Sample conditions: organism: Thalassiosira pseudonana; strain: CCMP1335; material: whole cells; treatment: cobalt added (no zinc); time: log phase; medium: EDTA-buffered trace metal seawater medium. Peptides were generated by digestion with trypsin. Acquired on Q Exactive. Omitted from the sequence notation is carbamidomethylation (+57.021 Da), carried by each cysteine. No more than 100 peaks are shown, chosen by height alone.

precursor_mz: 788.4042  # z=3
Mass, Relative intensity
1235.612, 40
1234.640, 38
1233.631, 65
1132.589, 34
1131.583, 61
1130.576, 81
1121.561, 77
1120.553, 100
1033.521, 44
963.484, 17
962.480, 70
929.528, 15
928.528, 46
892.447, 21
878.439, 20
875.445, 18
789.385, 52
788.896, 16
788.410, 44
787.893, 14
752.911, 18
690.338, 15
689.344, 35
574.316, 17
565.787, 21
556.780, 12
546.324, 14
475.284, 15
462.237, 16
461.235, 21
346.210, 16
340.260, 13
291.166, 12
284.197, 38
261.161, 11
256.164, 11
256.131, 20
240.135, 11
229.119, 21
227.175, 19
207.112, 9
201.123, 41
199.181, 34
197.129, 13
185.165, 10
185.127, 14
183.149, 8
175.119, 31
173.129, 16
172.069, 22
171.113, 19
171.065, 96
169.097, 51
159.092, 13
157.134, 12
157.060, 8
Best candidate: KIETFEGSLDIPASSVDIDAQK
Assignment confidence: 90%
Other possibilities: -
PTMs: none
Elemental formula: C103H167N25O38
Mass error: +0.2 ppm
Intensity explained: 55%
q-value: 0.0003
Source protein: Acetyl-coa carboxylase (ACC, B5YMF5)
Protein positions: 811-832
Peak labels:
  346.210 y3
  461.235 y4
  574.316 y5
  689.344 y6
  875.445 y8
  962.480 y9
  1033.521 y10
  1130.576 y11
  565.787 y11²⁺
  892.447 b8
  1120.553 b10
  1233.631 b11
  556.780 y11-H2O²⁺
  169.097 internal PA
  173.129 internal SL-CO
  201.123 internal SL
  229.119 internal LD
  256.131 internal PAS
  963.484 y9+i
  1121.561 b10+i
  1131.583 y11+i
  1132.589 y11+2i
  1234.640 b11+i